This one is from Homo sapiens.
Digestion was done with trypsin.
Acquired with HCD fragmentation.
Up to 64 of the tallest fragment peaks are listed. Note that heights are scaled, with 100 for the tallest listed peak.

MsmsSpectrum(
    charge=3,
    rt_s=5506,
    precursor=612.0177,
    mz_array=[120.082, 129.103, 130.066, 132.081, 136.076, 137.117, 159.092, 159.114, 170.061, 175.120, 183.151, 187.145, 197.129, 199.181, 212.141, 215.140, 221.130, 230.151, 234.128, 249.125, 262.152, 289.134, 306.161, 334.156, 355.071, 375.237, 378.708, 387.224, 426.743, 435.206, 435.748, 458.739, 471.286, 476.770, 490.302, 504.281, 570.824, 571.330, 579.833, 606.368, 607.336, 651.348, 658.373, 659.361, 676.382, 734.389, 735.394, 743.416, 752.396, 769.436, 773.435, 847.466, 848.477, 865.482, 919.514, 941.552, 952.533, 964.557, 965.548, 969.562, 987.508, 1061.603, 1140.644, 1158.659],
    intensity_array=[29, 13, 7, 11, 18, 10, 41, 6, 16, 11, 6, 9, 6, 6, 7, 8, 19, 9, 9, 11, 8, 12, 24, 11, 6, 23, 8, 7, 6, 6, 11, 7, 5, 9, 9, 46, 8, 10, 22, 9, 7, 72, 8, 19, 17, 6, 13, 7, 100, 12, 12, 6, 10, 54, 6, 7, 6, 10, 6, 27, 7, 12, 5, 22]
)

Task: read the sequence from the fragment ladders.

Precursor neutral mass is 1833.031 Da (m/z 612.0177, charge state 3+).

y series, read from the C-terminus, starting from water plus a proton (19.018):
y1 175.120: +156.102 = R
y2 262.152: +87.032 = S
y3 375.237: +113.085 = L/I
y4 504.281: +129.044 = E
y5 651.348: +147.067 = F
y6 752.396: +101.048 = T
y7 865.482: +113.086 = L/I
y8 964.557: +99.075 = V
y9 1061.603: +97.046 = P
y10 1158.659: +97.056 = P
Beyond the last y ion, up to the whole peptide (MH+): 675.38 = an unread stretch

b ions: N-terminus first, starting mass one proton (1.007):
b2 334.156: +333.149 = a gap that may be F + W (this step gives no order)
b3 435.206: +101.050 = T
b5 676.382: +241.176 = a gap that may be K + L/I (this step gives no order)
b6 773.435: +97.053 = P
b8 969.562: +196.127 = a gap that may be P + V (this step gives no order)

Putting the steps together: <333.149>T<241.176>PPVLTFELSR. This is not a full sequence. I and L are not distinguished.

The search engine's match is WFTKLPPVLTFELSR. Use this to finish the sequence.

- WF: calculated 333.148, observed 333.149
- KL: calculated 241.179, observed 241.176
Calculated mass 1833.019 Da; observed 1833.031 Da.

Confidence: 99%
Annotated peaks:
175.120 y1
262.152 y2
375.237 y3
504.281 y4
651.348 y5
752.396 y6
865.482 y7
964.557 y8
1061.603 y9
1158.659 y10
579.833 y10^2+
334.156 b2
435.206 b3
676.382 b5
773.435 b6
387.224 b6^2+
435.748 b7^2+
969.562 b8
734.389 y6-H2O
847.466 y7-H2O
1140.644 y10-H2O
570.824 y10-H2O^2+
658.373 b5-H2O
659.361 b5-NH3
378.708 b6-NH3^2+
426.743 b7-H2O^2+
952.533 b8-NH3
476.770 b8-NH3^2+
306.161 a2
187.145 internal LT-CO
197.129 internal PV
212.141 internal TK-H2O
215.140 internal LT
221.130 internal FT-CO
230.151 internal TK
249.125 internal FT
490.302 internal FTKL
120.082 imm. F
159.092 imm. W
571.330 y10-H2O^2+ iso1